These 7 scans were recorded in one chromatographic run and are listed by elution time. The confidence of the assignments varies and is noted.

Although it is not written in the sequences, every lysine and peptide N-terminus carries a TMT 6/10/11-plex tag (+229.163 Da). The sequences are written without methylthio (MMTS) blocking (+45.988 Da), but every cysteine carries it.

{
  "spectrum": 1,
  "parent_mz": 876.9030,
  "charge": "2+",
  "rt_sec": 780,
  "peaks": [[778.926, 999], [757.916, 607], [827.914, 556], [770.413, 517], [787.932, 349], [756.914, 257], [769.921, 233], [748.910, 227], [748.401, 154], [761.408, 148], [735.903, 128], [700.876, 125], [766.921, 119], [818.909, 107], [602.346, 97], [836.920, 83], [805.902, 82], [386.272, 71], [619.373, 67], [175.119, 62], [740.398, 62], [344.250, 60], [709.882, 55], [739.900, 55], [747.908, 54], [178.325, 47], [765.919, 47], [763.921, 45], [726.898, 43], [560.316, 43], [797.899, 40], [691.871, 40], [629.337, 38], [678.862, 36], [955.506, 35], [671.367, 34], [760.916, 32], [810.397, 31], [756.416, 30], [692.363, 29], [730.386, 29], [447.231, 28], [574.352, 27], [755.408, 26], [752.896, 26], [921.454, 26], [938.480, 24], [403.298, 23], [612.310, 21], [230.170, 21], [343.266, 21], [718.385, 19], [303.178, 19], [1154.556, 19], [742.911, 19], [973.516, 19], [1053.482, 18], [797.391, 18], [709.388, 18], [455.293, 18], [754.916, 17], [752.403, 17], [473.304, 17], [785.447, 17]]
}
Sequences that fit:
- RSES(ph)RTS(ph)LGSQR: 0.80
- RSES(ph)RT(ph)SLGSQR: 0.15
Localization is not certain.
Annotated peaks for the leading candidate:
y1 175.119
y2 303.178
y4 447.231
y5 560.316
b1 386.272
b2 473.304
b3 602.346
y6-H3PO4 629.337
y7-H3PO4 730.386
y9-H3PO4 1053.482
b2-H2O 455.293
b4-H3PO4 671.367
a3 574.352
prec-H3PO4++ 827.914
intact tag 230.170

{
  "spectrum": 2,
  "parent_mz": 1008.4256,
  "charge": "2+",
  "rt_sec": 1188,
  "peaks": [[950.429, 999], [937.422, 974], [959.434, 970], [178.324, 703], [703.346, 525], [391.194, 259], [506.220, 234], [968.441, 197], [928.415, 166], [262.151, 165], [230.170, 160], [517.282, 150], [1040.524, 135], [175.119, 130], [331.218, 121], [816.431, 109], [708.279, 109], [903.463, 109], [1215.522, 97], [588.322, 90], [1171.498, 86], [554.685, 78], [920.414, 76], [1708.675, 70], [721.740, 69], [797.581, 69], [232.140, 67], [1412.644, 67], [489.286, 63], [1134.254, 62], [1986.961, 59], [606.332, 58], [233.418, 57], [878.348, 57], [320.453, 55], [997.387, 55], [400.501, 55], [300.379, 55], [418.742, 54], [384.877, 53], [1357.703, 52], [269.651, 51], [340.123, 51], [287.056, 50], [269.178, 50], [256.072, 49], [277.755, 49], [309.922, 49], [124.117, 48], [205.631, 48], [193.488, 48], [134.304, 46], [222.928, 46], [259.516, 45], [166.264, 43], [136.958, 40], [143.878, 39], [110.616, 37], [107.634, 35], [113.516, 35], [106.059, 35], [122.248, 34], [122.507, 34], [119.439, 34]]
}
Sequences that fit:
- TGEADLSHTS(ph)SDDESR: 0.75
- TGEADLSHT(ph)SSDDESR: 0.20
Localization is not certain.
Annotated peaks for the leading candidate:
y1 175.119
y2 262.151
y3 391.194
y4 506.220
y6 708.279
b1 331.218
b3 517.282
b4 588.322
b5 703.346
b6 816.431
b7 903.463
b8 1040.524
y8-H3PO4 878.348
y11-H3PO4 1215.522
b12-H3PO4 1412.644
a3 489.286
prec-H3PO4++ 959.434
intact tag 230.170

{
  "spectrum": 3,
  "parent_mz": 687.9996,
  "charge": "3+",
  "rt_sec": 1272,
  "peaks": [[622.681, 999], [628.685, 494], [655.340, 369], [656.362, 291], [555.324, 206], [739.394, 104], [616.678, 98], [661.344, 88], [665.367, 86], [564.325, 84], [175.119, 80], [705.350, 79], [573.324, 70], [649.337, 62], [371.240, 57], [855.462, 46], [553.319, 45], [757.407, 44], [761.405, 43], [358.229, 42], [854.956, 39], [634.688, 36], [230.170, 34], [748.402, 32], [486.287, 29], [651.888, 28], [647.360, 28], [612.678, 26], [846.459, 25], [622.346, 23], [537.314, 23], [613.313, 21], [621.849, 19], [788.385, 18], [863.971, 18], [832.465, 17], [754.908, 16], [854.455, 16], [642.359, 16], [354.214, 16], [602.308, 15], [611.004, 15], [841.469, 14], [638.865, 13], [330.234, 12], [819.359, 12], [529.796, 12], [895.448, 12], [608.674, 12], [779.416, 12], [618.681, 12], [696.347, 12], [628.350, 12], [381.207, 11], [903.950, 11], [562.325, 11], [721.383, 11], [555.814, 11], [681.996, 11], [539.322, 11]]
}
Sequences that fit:
- QQSPS(ph)PIRHS(ph)PSPVR: 0.90
- QQS(ph)PSPIRHS(ph)PSPVR: 0.05
Localization is not certain.
Monoisotopic mass: 2060.9761 Da
Precursor mass error: +0.4 ppm
Annotated peaks for the leading candidate:
y1 175.119
y3 371.240
y5 555.324
y10++ 613.313
b1 358.229
b2 486.287
b3 573.324
b8++ 602.308
y3-NH3 354.214
y5-H2O 537.314
y7-H3PO4 761.405
y7-H3PO4++ 381.207
y10-H3PO4++ 564.325
y12-H3PO4++ 696.347
b5-H3PO4 739.394
b5-H2O 819.359
b8-H3PO4++ 553.319
b9-H3PO4++ 621.849
b10-H3PO4++ 705.350
b14-H3PO4++ 895.448
a1 330.234
prec-H3PO4+++ 655.340
prec-H2O+++ 681.996
intact tag 230.170
b9-H3PO4++ M+1 622.346

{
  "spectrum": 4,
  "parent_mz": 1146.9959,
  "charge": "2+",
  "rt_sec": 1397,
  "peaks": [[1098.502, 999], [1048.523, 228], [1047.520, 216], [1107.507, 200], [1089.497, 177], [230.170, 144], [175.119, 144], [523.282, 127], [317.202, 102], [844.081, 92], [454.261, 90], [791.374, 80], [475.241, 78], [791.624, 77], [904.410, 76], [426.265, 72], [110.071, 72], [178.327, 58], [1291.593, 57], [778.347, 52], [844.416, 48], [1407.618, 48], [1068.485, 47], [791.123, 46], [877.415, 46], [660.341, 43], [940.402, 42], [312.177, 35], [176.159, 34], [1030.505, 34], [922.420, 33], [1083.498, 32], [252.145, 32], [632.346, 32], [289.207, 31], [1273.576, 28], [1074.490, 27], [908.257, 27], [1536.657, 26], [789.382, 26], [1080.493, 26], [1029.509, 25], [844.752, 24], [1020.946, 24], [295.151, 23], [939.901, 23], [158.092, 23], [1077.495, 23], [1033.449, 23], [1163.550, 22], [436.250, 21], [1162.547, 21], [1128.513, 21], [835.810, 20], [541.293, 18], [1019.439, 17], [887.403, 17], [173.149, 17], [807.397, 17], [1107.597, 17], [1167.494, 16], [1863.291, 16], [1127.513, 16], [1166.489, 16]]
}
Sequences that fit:
- SHS(ph)HEDEDGIVSSEYHR: 0.99
Monoisotopic mass: 2291.9647 Da
Precursor mass error: +5.5 ppm
Annotated peaks:
y1 175.119
y2 312.177
y3 475.241
y6 778.347
y7 877.415
y9 1047.520
y10 1162.547
y11 1291.593
b1 317.202
b2 454.261
y1-NH3 158.092
y2-NH3 295.151
y9-H2O 1029.509
y11-H2O 1273.576
y16-H3PO4++ 939.901
b2-H2O 436.250
b3-H3PO4 523.282
b4-H3PO4 660.341
b5-H3PO4 789.382
b6-H3PO4 904.410
b7-H3PO4 1033.449
a1 289.207
a2 426.265
imm H 110.071
intact tag 230.170
y16-H3PO4++ M+1 940.402
y9 M+1 1048.523
y10 M+1 1163.550

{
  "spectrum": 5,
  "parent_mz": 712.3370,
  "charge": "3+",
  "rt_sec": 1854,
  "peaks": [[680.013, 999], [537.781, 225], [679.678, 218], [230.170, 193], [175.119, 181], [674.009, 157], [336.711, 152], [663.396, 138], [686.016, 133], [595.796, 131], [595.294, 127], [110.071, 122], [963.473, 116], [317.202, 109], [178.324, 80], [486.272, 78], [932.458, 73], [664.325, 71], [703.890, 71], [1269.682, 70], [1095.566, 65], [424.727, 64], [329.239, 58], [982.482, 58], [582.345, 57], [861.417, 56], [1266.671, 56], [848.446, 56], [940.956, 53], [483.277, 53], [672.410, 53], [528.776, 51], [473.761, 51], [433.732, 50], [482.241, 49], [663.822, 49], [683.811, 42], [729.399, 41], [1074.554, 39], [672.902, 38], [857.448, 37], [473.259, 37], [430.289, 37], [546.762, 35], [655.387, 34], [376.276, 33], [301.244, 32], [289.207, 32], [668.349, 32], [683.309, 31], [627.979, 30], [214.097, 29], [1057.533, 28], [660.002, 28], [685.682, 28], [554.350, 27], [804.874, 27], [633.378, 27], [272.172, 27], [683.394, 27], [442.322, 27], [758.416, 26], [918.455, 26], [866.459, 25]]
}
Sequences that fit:
- SPS(ph)VEHDEASDLEVRR: 0.90
- S(ph)PSVEHDEASDLEVRR: 0.10
Localization is not certain.
Monoisotopic mass: 2133.9895 Da
Precursor mass error: -0.1 ppm
Annotated peaks for the leading candidate:
y1 175.119
y3 430.289
y5 672.410
y5++ 336.711
y8++ 473.259
y9 1074.554
y9++ 537.781
y10++ 595.294
y11++ 663.822
b1 317.202
y5-NH3 655.387
y7-NH3 857.448
y9-NH3 1057.533
y9-H2O++ 528.776
b3-H3PO4 483.277
b4-H3PO4 582.345
b6-H3PO4 848.446
b6-H3PO4++ 424.727
b7-H3PO4 963.473
b7-H3PO4++ 482.241
b8-H3PO4++ 546.762
b11-H3PO4++ 683.309
a1 289.207
prec-H3PO4+++ 679.678
imm H 110.071
intact tag 230.170
y10++ M+1 595.796
y11++ M+1 664.325
b11-H3PO4++ M+1 683.811

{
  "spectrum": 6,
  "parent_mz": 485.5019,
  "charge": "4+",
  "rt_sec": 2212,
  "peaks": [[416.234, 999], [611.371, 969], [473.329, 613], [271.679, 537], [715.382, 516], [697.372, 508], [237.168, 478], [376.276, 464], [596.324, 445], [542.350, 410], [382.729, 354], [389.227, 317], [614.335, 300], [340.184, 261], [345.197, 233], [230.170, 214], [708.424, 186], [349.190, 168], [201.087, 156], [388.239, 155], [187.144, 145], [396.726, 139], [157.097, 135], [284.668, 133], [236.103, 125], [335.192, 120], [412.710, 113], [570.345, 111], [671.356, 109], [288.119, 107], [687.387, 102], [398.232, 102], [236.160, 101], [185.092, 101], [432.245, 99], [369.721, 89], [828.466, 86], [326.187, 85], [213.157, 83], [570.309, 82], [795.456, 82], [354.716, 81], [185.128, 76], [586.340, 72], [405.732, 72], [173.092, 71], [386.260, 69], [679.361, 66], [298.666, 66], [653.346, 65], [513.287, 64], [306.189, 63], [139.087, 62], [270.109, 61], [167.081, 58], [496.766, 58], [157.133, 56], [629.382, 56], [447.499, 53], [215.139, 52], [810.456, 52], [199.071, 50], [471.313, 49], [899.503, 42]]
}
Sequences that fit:
- DAPTTLAESPSS(ph)PK: 0.98
Monoisotopic mass: 1937.9753 Da
Precursor mass error: +1.7 ppm
Annotated peaks:
y1 376.276
y2 473.329
y2++ 237.168
y5++ 412.710
b1 345.197
b2 416.234
b3 513.287
b4 614.335
b5 715.382
b6 828.466
b7 899.503
y3-H3PO4 542.350
y3-H3PO4++ 271.679
y4-H3PO4 629.382
b4-H2O 596.324
b5-H2O 697.372
b6-H2O 810.456
a2 388.239
a4 586.340
a5 687.387
int SP-CO 157.097
int LA-CO 157.133
int SP-H2O 167.081
int AE-CO 173.092
int SP 185.092
int LA 185.128
int TL-CO 187.144
int AE 201.087
int TL 215.139
int AES-H2O 270.109
int AES 288.119
intact tag 230.170

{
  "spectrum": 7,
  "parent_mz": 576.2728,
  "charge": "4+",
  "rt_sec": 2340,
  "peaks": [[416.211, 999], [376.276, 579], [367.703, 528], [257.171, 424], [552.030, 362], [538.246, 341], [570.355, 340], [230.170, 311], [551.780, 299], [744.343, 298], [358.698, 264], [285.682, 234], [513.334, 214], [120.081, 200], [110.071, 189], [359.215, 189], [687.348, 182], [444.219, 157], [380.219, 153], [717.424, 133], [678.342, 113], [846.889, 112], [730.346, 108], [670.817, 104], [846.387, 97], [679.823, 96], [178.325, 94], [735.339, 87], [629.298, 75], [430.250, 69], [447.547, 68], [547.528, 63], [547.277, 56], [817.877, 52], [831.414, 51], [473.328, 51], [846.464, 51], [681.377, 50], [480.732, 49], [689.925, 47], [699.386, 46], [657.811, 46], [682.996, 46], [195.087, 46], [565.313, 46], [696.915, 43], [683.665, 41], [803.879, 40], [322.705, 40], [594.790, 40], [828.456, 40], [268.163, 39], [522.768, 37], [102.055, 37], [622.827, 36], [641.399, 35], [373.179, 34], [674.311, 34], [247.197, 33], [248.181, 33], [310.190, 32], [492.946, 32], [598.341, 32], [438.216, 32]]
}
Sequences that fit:
- ASRGDDEDIS(ph)TEFGHK: 0.85
- ASRGDDEDIST(ph)EFGHK: 0.10
Localization is not certain.
Monoisotopic mass: 2301.0680 Da
Precursor mass error: -2.6 ppm
Annotated peaks for the leading candidate:
y1 376.276
y2 513.334
y2++ 257.171
y3 570.355
y3++ 285.682
y4 717.424
y4++ 359.215
y5 846.464
b5++ 358.698
b6 831.414
b6++ 416.211
b7++ 480.732
b8++ 538.246
b9++ 594.790
y5-H2O 828.456
y8-H3PO4++ 565.313
y9-H3PO4++ 622.827
y10-H3PO4++ 687.348
b10-H3PO4++ 629.298
b11-H3PO4++ 679.823
b12-H3PO4++ 744.343
b13-H3PO4++ 817.877
b14-H3PO4++ 846.387
prec-H3PO4++++ 551.780
int GH 195.087
imm E 102.055
imm H 110.071
imm F 120.081
intact tag 230.170
prec-H3PO4++++ M+1 552.030
b14-H3PO4++ M+1 846.889

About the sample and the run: The sample material stems from Mus musculus. Recorded for this sample: strain: C57BL/6J; material: quadriceps muscle; extract: TiO2 phosphopeptide enrichment (acetyl-lysine flow-through); sex: male; mixed groups: young, aged, aged + Corylin, pooled reference. Peptides were produced with trypsin as the protease. MS/MS acquired on Orbitrap Fusion Lumos.